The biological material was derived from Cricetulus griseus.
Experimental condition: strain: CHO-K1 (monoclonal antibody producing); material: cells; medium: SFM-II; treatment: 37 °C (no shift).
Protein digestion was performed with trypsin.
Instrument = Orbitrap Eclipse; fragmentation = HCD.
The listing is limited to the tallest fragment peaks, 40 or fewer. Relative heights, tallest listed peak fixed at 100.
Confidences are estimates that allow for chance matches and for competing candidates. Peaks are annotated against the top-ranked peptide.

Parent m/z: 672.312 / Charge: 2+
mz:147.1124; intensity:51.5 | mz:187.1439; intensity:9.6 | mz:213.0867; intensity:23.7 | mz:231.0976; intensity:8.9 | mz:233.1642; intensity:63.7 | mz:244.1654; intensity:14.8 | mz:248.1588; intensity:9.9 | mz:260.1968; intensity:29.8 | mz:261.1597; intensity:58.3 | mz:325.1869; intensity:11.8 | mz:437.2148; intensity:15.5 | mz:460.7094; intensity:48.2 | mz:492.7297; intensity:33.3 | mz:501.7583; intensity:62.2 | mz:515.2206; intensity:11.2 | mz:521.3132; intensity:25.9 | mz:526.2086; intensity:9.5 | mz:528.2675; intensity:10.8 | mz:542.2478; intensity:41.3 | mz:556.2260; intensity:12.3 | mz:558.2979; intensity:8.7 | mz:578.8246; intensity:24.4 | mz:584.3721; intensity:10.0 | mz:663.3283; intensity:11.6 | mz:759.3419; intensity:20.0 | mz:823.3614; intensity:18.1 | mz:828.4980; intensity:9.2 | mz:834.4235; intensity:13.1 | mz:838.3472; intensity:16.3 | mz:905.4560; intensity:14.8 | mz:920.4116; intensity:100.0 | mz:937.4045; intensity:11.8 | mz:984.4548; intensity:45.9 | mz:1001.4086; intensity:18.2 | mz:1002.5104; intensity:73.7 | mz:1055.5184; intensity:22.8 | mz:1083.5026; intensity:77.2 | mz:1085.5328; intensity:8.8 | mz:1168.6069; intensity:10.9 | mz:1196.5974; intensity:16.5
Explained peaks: 147.1124: y1, 233.1642: a2, 248.1588: y2, 261.1597: b2, 460.7094: y8++, 542.2478: y9++, 663.3283: y6, 823.3614: y7, 920.4116: y8
Candidate: LFYPC(cam)QASETK (0.90)
Molecular formula: C60H90N14O19S; Matched intensity: 37%; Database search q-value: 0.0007; Order taken from the database: L1-F2, Q6-E9
Probable second peptide in the scan: ADDGRPFPQVIK [z=2] - 260.1968: y2, 515.2206: b5, 584.3721: y5, 759.3419: b7, 828.4980: y7, 984.4548: b9, 1196.5974: b11